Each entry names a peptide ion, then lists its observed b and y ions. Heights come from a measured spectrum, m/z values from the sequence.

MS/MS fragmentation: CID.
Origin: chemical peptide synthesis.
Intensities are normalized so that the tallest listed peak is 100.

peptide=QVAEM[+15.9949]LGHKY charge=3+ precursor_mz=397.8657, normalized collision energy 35
182.081 11 y1
224.121 2 y3 2+
228.134 2 b2
252.632 5 y4 2+
309.174 4 y5 2+
310.176 11 y2
382.692 22 y6 2+
441.711 1 b8 2+
447.235 38 y3
482.731 100 y8 2+
504.257 19 y4
505.758 46 b9 2+
532.266 1 y9 2+
617.341 5 y5

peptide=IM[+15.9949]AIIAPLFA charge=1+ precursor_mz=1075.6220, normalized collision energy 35
332.164 5 b3
445.248 9 b4
447.260 33 y4
518.297 29 y5
558.332 5 b5
629.369 61 b6
631.381 9 y6
726.422 12 b7
744.465 2 y7
815.503 2 y8
839.506 34 b8
962.538 2 y9
986.574 100 b9

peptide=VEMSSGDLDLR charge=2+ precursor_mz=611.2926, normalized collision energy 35
229.118 37 b2
288.203 22 y2
316.174 2 y5 2+
360.159 9 b3
388.201 2 y7 2+
403.230 11 y3
447.191 9 b4
497.237 41 y9 2+
516.314 16 y4
534.223 8 b5
561.758 7 y10 2+
591.244 3 b6
631.341 9 y5
688.362 41 y6
706.271 8 b7
775.394 38 y7
819.355 5 b8
862.427 59 y8
934.382 17 b9
993.467 100 y9
1047.466 3 b10
1122.510 3 y10

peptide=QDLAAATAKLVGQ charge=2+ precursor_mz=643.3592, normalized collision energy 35
204.098 19 y2
244.093 9 b2
303.166 5 y3
357.177 12 b3
358.719 2 y7 2+
394.237 2 y8 2+
416.250 8 y4
428.214 11 b4
429.756 3 y9 2+
435.738 2 b9 2+
465.274 2 y10 2+
492.280 8 b10 2+
499.251 17 b5
521.816 4 y11 2+
541.814 9 b11 2+
544.345 25 y5
570.288 57 b6
579.330 18 y12 2+
615.382 62 y6
671.336 7 b7
716.430 57 y7
742.373 14 b8
787.467 57 y8
858.504 38 y9
870.468 7 b9
929.541 25 y10
983.552 18 b10
1042.625 11 y11
1082.620 100 b11
1139.642 39 b12
1157.652 1 y12

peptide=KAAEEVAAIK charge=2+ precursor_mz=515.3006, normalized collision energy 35
147.113 2 y1
200.139 4 b2
260.197 8 y2
271.176 2 b3
314.669 1 b6 2+
331.234 8 y3
350.187 2 b7 2+
385.706 3 b8 2+
400.219 6 b4
402.271 10 y4
415.735 4 y8 2+
442.248 11 b9 2+
451.253 9 y9 2+
501.340 30 y5
529.262 4 b5
628.330 9 b6
630.382 20 y6
699.367 13 b7
759.425 19 y7
770.404 32 b8
830.462 61 y8
883.488 43 b9
901.499 100 y9